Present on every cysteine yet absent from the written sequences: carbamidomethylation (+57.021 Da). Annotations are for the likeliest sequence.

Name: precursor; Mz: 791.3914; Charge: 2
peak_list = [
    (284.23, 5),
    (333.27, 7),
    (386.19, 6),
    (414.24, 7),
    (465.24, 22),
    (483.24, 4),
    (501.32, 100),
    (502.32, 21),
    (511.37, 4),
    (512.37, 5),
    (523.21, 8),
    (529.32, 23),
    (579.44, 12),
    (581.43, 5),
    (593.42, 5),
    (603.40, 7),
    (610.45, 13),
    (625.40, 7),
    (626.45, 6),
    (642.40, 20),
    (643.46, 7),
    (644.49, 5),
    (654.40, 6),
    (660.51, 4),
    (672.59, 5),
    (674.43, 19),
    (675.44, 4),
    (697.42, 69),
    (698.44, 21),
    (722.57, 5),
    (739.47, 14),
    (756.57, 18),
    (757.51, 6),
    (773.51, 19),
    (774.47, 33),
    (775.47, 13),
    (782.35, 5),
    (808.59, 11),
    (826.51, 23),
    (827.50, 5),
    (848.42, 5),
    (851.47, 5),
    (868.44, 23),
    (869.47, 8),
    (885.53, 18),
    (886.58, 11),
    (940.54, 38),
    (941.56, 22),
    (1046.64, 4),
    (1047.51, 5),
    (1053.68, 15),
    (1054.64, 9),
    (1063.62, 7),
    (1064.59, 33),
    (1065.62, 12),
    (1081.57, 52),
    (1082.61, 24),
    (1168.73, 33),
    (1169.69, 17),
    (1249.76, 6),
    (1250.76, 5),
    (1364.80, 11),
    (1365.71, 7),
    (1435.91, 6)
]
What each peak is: y3 333.27 | y5 501.32 | y7 697.42 | y8 826.51 | y9 940.54 | y10 1053.68 | y11 1168.73 | b4 414.24 | b5 529.32 | b6 642.40 | b7 756.57 | b8 885.53 | b10 1081.57 | b12 1249.76 | b13 1364.80 | y5-H2O 483.24 | y8-H2O 808.59 | b3-NH3 284.23 | b5-H2O 511.37 | b5-NH3 512.37 | b6-NH3 625.40 | b7-NH3 739.47 | b8-NH3 868.44 | b10-H2O 1063.62 | b10-NH3 1064.59 | y5 iso1 502.32 | b6 iso1 643.46 | b7 iso1 757.51 | y8 iso1 827.50 | b8-NH3 iso1 869.47 | b8 iso1 886.58 | y9 iso1 941.56 | y10 iso1 1054.64 | b10-NH3 iso1 1065.62 | b10 iso1 1082.61 | y11 iso1 1169.69 | b12 iso1 1250.76 | b13 iso1 1365.71
Candidate: GENIDLNEPVPADAK
Assignment confidence: 99%
Chemical formula: C67H108N18O26
Precursor error: +0.0 ppm
Bond coverage: 8 of 14
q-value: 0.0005
Neutral mass: 1580.768 Da
Termini: one end was not made by the enzyme
Order taken from the database: G1-I4, P9-V10, P11-A12, A14-K15

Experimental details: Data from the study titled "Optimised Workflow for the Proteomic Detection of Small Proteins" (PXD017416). Sample species: Bacillus subtilis subsp. subtilis str. 168. Conditions of this sample: strain: 168 trp+; material: cells (intracellular proteins); extract: Lys-C digest; method: LTQ Orbitrap Elite, CID. Precursor fragmentation: CID. Fragments were measured at unit resolution, so match them within 0.5 m/z.